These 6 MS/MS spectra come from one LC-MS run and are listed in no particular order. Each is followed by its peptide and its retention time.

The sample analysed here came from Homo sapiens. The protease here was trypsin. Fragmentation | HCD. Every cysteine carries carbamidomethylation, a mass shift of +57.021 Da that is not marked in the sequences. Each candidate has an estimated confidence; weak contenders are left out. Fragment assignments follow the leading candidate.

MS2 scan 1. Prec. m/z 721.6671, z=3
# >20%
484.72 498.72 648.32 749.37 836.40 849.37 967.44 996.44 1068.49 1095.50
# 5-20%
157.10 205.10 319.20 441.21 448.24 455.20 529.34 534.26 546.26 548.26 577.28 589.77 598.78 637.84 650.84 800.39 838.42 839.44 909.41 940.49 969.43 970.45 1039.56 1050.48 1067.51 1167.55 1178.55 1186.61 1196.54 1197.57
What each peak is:
836.40,y8+
996.44,b9+
1068.49,y10+
967.44,y9+
1095.50,b10+
749.37,y7+
849.37,b8+
648.32,y6+
498.72,b9++
1067.51,a10+
589.77,b11-H2O++
1196.54,b11+
157.10,a2+
448.24,y4+
1167.55,y11+
577.28,y5+
548.26,b10++
319.20,y3+
1178.55,b11-H2O+
1050.48,y10-H2O+
598.78,b11++
Sequence: SPGARCYGFVTMSTAEEATK, almost certain, 99%
Retention time: 52.4 min

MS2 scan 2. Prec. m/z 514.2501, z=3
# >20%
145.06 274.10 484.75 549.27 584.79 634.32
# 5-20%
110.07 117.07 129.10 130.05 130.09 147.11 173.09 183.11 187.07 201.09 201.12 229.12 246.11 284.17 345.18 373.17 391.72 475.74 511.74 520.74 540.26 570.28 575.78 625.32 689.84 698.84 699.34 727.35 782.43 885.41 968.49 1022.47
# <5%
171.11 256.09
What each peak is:
584.79,y11++
274.10,b3+
634.32,y12++
145.06,b2+
549.27,y10++
484.75,y9++
117.07,a2+
575.78,y11-H2O++
110.07,H immonium
699.34,y13++ iso1
187.07,int. GE
698.84,y13++
727.35,y14++
147.11,y1+
129.10,y1-H2O+
540.26,y10-H2O++
625.32,y12-H2O++
968.49,y9+
689.84,y13-H2O++
391.72,y7++
201.12,int. EV-CO
201.09,int. AE
284.17,y2+
373.17,b4+
130.09,y1-NH3+
229.12,int. EV
246.11,a3+
782.43,y7+
345.18,a4+
475.74,y9-H2O++
173.09,int. AE-CO
171.11,int. VA
256.09,b3-H2O+
Sequence: SGEVAEGEARSPSHK, almost certain, 99%
Retention time: 14.6 min

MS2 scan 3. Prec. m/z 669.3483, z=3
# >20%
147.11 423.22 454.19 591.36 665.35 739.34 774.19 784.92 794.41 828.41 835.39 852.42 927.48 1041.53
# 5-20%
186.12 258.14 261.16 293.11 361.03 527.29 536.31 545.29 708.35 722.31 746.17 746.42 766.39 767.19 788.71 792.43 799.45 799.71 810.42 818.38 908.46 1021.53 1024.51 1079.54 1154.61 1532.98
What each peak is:
828.41,y6+
1041.53,y8+
852.42,b8+
739.34,b7+
665.35,y5+
927.48,y7+
454.19,int. PPSGD
423.22,y3+
147.11,y1+
835.39,b8-NH3+
536.31,y4+
722.31,b7-NH3+
1079.54,b10+
258.14,y2-H2O+
293.11,int. YE
1154.61,y9+
261.16,int. LF
Sequence: [Carbamyl]-KNPPSGDLLNVYELFEK, almost certain, 99%
Retention time: 89.0 min

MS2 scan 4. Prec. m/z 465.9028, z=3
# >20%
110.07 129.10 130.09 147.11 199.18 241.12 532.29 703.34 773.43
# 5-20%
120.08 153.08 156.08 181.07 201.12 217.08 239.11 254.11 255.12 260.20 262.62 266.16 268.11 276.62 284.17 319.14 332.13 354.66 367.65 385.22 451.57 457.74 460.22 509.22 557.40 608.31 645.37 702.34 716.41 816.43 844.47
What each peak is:
110.07,H immonium
147.11,y1+
129.10,y1-H2O+
773.43,y7+
532.29,y4+
130.09,y1-NH3+
120.08,F immonium
153.08,a1+
284.17,y2+
239.11,int. TH
266.16,y2-H2O+
385.22,y3+
460.22,precursor-NH3+++
844.47,y8+
181.07,b1+
645.37,y5+
716.41,y6+
608.31,y11++
276.62,b4++
Sequence: [Carbamyl]-HFSHAGALFTHK, almost certain, 99%
Retention time: 37.9 min

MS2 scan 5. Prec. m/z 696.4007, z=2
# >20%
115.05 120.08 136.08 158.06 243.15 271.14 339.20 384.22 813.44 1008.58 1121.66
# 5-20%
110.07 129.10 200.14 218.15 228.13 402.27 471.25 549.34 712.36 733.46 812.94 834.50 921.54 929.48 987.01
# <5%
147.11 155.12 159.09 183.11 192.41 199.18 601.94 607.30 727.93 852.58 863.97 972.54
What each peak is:
271.14,b2+
1008.58,y10+
158.06,b1+
1121.66,y11+
243.15,a2+
120.08,F immonium
384.22,b3+
921.54,y9+
129.10,y1-H2O+
549.34,y5+
200.14,y2-H2O+
834.50,y8+
402.27,y4+
471.25,b4+
733.46,y7+
218.15,y2+
712.36,b7-H2O+
147.11,y1+
Sequence: [Carbamyl]-NIISSTALFLAAK, almost certain, 99%
Retention time: 98.5 min

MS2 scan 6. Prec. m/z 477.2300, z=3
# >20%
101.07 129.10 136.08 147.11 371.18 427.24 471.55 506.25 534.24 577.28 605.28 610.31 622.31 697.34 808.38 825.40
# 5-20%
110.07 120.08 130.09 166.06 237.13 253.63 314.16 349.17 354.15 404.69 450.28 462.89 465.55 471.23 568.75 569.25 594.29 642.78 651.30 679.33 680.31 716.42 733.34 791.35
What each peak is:
697.34,y5+
605.28,b5+
534.24,b4+
136.08,Y immonium
371.18,b3+
808.38,y6-NH3+
101.07,Q immonium
610.31,y4+
471.55,precursor-NH3+++
577.28,a5+
129.10,y1-H2O+
825.40,y6+
147.11,y1+
506.25,a4+
680.31,y5-NH3+
404.69,y6-NH3++
130.09,y1-NH3+
568.75,b9++
733.34,b6+
679.33,y5-H2O+
314.16,b2+
349.17,y5++
354.15,b3-NH3+
450.28,y3+
120.08,F immonium
471.23,precursor-H2O+++
Sequence: [Carbamyl]-NRGYAQSCRFK, almost certain, 99%
Retention time: 24.2 min